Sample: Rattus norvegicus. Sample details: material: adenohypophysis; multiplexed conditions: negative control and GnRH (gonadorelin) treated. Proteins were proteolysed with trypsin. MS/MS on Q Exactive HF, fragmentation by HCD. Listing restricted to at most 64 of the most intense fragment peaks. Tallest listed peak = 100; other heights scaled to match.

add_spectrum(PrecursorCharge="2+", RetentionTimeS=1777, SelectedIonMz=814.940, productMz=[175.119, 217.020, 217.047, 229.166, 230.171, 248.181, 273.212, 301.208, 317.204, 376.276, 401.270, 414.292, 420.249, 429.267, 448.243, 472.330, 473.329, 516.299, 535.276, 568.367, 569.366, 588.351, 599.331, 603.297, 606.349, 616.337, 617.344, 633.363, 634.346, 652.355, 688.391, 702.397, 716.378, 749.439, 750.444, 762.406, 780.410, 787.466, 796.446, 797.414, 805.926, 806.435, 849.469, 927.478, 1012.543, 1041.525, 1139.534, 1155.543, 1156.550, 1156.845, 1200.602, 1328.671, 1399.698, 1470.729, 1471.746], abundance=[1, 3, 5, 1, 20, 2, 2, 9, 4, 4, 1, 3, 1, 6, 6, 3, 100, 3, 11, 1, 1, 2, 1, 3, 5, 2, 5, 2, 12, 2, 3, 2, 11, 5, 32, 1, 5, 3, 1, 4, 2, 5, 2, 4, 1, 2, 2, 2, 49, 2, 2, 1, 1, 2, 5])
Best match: [TMT6plex]-AQSTYFNDPK[TMT6plex]
Reliability: 0.99
Molecular formula: C68[13C]8H115N15[15N]2O22
Calculated mass: 1627.8612 Da
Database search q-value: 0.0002
Taxon: Rattus norvegicus
Observed mass: 1627.865 Da
Residues whose order the peaks leave open: none
Fragment ions: 473.329 y2 | 1156.550 b8 | 230.171 whole tag | 301.208 b1 | 429.267 b2 | 617.344 b4 | 780.410 b5 | 376.276 y1 | 927.478 b6 | 516.299 b3 | 273.212 a1 | 849.469 y5 | 588.351 y3 | 805.926 parent-18^2+ | 1041.525 b7 | 1200.602 y8 | 702.397 y4 | 1328.671 y9 | 762.406 b5-18 | 599.331 b4-18 | 401.270 a2